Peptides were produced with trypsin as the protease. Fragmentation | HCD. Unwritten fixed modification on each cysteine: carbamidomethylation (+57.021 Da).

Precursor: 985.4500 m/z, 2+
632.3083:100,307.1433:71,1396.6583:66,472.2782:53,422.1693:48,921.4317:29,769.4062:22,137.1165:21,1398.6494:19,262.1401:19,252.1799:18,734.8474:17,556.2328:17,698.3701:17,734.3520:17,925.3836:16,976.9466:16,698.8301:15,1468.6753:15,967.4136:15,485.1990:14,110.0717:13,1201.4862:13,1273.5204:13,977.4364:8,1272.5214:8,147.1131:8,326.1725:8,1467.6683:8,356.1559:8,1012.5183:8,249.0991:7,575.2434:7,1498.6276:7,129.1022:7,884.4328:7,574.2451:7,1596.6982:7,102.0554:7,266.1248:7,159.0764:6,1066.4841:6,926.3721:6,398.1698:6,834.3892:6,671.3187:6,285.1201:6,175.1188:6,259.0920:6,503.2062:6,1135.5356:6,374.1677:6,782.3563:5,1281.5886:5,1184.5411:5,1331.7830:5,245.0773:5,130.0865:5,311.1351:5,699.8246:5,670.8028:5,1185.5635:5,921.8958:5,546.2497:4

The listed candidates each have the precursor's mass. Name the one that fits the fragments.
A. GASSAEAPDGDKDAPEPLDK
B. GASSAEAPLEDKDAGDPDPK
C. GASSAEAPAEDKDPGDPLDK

A, that is, GASSAEAPDGDKDAPEPLDK. b and y ions with a match: 19 for A, 10 for B and 13 for C.

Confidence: confident
Fragment annotation: 147.1131 is y1, 262.1401 is y2, 472.2782 is y4, 698.3701 is y6, 769.4062 is y7, 884.4328 is y8, 1012.5183 is y9, 1396.6583 is y13, 698.8301 is y13++, 1467.6683 is y14, 734.3520 is y14++, 834.3892 is y16++, 921.4317 is y18++, 374.1677 is b5, 503.2062 is b6, 574.2451 is b7, 1201.4862 is b13, 1272.5214 is b14, 1498.6276 is b16, 129.1022 is y1-H2O, 130.0865 is y1-NH3, 1281.5886 is y12-H2O, 285.1201 is b4-H2O, 356.1559 is b5-H2O, 485.1990 is b6-H2O, 556.2328 is b7-H2O, 546.2497 is a7, 976.9466 is parent-NH3++, 159.0764 is int(AS), 326.1725 is int(PLD), 102.0554 is imm E, 734.8474 is y14++ iso1